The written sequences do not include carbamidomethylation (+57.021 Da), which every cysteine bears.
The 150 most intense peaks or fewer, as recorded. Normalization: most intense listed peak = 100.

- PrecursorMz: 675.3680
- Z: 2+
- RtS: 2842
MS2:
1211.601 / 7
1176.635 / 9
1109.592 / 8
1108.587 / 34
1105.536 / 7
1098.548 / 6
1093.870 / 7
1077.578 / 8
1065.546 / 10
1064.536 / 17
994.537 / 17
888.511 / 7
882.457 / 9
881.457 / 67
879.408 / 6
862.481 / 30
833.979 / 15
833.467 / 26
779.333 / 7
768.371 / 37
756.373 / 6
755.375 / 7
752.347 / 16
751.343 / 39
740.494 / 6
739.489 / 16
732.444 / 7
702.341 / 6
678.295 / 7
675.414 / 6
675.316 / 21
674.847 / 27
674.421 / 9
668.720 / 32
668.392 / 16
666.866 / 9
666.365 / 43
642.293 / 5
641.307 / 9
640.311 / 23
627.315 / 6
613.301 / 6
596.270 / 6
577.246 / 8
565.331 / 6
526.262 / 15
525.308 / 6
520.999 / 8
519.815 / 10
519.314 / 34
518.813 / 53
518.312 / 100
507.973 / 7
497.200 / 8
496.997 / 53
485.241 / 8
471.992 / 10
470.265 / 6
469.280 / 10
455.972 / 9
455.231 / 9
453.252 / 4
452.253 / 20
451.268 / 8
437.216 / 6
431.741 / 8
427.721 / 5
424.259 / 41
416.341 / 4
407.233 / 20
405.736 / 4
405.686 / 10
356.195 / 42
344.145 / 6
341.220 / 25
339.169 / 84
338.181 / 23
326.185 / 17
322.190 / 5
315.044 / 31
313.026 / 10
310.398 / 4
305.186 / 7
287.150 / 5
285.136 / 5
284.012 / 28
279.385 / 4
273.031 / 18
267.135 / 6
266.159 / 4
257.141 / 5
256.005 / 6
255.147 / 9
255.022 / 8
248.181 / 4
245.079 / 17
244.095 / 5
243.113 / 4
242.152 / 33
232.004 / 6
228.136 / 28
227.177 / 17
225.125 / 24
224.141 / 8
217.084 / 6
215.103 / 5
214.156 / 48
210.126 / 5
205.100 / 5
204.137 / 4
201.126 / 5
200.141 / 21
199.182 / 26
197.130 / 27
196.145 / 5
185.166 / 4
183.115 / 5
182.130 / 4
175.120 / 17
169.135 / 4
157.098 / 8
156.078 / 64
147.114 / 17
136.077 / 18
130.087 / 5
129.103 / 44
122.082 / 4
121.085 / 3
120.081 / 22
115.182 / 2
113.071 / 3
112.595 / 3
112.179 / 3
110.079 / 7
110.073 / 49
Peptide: QLNIIQNAEAVH 0.99
PTMs: none
Elemental formula: C58H96N18O19
Backbone bonds with an ion: 10 of 11
From protein: 4-aminobutyrate aminotransferase, mitochondrial (ABAT, P80404)
Residues the ladder does not order: Q1-L2
Ion assignments: H immonium at 110.073 | y1 at 156.078 | II-CO internal at 199.182 | LN-CO internal at 200.141 | a2 at 214.156 | b2-H2O at 224.141 | b2-NH3 at 225.125 | II internal at 227.177 | LN internal at 228.136 | b2 at 242.152 | QN internal at 243.113 | y2 at 255.147 | y3 at 326.185 | b3-H2O at 338.181 | b3-NH3 at 339.169 | LNI internal at 341.220 | b3 at 356.195 | y4-H2O at 437.216 | b4-H2O at 451.268 | b4-NH3 at 452.253 | b4-NH3 13C at 453.252 | y4 at 455.231 | b4 at 469.280 | y5 at 526.262 | y6 at 640.311 | parent-H2O++ at 666.365 | parent-H2O++ 13C at 666.866 | y7-NH3 at 751.343 | y7-NH3 13C at 752.347 | y7 at 768.371 | y8 at 881.457 | y8 13C at 882.457 | y9 at 994.537 | b10-H2O at 1077.578 | y10 at 1108.587 | y10 13C at 1109.592 | b11-H2O at 1176.635

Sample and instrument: Taxonomy: Homo sapiens. Fragmentation used: HCD.